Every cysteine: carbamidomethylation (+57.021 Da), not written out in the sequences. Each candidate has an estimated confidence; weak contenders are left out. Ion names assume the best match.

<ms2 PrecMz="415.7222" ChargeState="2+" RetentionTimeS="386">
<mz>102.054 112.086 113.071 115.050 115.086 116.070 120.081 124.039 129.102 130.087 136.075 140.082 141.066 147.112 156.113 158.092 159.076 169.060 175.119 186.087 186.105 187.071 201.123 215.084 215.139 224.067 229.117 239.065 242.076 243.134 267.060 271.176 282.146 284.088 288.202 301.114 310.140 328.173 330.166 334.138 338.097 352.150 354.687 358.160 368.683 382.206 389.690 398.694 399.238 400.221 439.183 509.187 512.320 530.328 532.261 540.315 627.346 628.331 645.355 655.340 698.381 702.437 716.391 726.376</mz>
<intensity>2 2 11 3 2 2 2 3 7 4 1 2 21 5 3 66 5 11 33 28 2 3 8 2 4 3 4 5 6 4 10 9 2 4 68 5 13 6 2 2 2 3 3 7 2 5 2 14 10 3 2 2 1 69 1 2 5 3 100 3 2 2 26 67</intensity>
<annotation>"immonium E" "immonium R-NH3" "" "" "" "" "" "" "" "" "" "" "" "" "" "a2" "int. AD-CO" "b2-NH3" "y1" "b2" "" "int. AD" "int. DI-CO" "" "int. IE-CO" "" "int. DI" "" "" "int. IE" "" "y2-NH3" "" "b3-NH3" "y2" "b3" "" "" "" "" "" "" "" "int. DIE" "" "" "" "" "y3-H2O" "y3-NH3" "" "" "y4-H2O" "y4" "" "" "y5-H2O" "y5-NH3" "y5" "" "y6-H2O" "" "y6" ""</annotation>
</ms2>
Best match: NADIELR (prob. 0.99)
PTMs: none; Calculated mass: 829.4294 Da; Mass error: +0.6 ppm; Backbone bonds with an ion: 5 of 6; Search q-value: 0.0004; Neutral mass: 829.430 Da

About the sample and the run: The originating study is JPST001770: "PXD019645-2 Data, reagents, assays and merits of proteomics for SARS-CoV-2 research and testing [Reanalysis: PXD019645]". The protease used was trypsin. The data come from Orbitrap Fusion Lumos.